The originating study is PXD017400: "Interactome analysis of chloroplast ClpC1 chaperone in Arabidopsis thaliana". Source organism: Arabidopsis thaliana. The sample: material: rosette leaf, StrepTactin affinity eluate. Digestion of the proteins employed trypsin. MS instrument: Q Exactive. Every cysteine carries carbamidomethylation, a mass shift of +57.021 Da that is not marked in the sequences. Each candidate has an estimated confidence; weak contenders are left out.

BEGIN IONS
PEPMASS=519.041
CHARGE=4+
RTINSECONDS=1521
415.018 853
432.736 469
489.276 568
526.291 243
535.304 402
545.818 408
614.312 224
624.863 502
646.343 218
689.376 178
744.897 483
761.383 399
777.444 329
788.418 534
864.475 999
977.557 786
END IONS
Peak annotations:
535.304  y5
777.444  y8 +GGK
864.475  y9 +S
432.736  y9++
977.557  y10 +L
489.276  y10++
545.818  y11++ +I
624.863  y13++ +SA
689.376  y14++ +E
788.418  y16++ +PT
Candidate sequences:
1) VIGVEPTESAILSGGKPGPHK (0.90)
Matched intensity: 68%